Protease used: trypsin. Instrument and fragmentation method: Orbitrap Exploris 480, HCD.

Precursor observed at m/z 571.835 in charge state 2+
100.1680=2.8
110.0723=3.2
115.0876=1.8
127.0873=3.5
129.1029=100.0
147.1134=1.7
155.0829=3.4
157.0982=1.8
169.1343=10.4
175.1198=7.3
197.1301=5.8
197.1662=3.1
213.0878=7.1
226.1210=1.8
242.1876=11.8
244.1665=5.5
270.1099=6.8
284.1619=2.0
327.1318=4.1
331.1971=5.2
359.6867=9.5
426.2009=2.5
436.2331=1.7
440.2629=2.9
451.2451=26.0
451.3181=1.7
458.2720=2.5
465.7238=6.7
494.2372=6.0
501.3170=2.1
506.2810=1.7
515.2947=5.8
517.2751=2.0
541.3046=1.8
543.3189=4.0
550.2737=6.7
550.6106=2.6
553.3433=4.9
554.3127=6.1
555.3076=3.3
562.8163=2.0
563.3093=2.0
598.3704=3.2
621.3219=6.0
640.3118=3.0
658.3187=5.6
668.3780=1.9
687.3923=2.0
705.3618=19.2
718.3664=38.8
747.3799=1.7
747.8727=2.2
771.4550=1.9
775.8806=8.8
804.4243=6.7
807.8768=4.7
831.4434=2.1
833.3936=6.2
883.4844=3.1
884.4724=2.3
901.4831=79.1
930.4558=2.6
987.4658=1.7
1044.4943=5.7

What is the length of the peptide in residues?
The peptide has 10 residues.

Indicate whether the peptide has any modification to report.
No, none to report.

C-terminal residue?
Lysine, K.

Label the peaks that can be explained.
m/z 129.1029: y1-H2O
m/z 901.4831: y8
m/z 451.2451: y8^2
m/z 705.3618: y6
m/z 242.1876: b2
m/z 804.4243: y7
m/z 515.2947: y9^2
m/z 658.3187: int(PVSTWS)
m/z 244.1665: y2
m/z 331.1971: y3
m/z 517.2751: y4
m/z 284.1619: int(PVS)
m/z 147.1134: y1
m/z 506.2810: y9-H2O^2

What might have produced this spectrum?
{"LKPVSTWSPK": "99%"}
Probably co-isolated: VGGPDPANNFR, 2+, precursor 572.28. Ions: b2 157.0982, y1 175.1198, b5 426.2009, y3 436.2331, y4 550.2737, y6 718.3664, y7 833.3936, y9 987.4658, y10 1044.4943